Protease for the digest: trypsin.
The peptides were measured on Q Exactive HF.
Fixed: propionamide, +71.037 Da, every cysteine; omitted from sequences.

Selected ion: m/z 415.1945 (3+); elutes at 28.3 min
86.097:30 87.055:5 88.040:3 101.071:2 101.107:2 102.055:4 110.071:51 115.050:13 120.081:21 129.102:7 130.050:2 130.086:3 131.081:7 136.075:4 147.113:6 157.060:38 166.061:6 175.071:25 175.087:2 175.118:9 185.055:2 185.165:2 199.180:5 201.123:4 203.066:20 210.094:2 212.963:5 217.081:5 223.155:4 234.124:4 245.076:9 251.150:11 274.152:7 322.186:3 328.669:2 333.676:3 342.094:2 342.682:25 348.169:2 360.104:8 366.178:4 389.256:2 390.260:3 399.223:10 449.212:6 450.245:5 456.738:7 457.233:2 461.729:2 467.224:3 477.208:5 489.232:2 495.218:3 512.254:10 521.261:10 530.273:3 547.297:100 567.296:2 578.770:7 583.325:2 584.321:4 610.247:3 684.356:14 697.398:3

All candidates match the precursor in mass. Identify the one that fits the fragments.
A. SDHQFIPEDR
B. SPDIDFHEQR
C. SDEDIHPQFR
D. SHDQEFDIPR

Candidate C. b and y ions matched: 5 for A, 2 for B, 12 for C and 2 for D.

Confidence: 0.99
Peak identities: [(86.097, "immonium L/I"), (88.040, "immonium D"), (101.071, "immonium Q"), (102.055, "immonium E"), (110.071, "immonium H"), (120.081, "immonium F"), (175.071, "a2"), (175.118, "y1"), (185.055, "b2-H2O"), (203.066, "b2"), (217.081, "internal DE-CO"), (223.155, "internal IH-CO"), (245.076, "internal DE"), (251.150, "internal IH"), (274.152, "y4++"), (322.186, "y2"), (342.094, "internal DED-H2O"), (342.682, "y5++"), (360.104, "internal DED"), (366.178, "internal DIH"), (399.223, "y6++"), (450.245, "y3"), (456.738, "y7++"), (495.218, "internal EDIH"), (512.254, "y8-H2O++"), (521.261, "y8++"), (530.273, "y4-NH3"), (547.297, "y4"), (578.770, "y9++"), (684.356, "y5")]